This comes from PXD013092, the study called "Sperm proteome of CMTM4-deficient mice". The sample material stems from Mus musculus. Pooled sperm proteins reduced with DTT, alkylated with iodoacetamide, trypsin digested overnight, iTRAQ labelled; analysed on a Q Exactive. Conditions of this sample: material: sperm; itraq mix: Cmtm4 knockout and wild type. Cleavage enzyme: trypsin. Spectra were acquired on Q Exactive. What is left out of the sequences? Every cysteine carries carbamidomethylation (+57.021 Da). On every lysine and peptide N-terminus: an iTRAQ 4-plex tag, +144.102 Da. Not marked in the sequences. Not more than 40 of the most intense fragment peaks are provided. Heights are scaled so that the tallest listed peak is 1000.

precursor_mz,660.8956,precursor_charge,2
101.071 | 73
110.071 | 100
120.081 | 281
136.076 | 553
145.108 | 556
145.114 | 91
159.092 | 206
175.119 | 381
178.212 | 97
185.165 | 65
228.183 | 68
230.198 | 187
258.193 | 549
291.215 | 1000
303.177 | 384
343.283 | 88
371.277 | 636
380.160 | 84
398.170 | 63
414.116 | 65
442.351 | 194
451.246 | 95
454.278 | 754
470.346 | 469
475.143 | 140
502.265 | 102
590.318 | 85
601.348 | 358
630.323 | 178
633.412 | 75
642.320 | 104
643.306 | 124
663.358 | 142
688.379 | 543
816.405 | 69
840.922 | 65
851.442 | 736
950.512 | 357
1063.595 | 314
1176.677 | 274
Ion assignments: 291.215 is y1, 454.278 is y2, 601.348 is y3, 688.379 is y4, 851.442 is y5, 950.512 is y6, 1063.595 is y7, 258.193 is b1, 371.277 is b2, 470.346 is b3, 633.412 is b4, 230.198 is a1, 343.283 is a2, 442.351 is a3, 380.160 is int(YSF-H2O), 398.170 is int(YSF), 120.081 is imm F, 136.076 is imm Y, 145.108 is cleaved tag
Candidate peptides:
#1 LLVYSFYK 99%
Molecular formula: C61[13C]6H101N11[15N]2O14
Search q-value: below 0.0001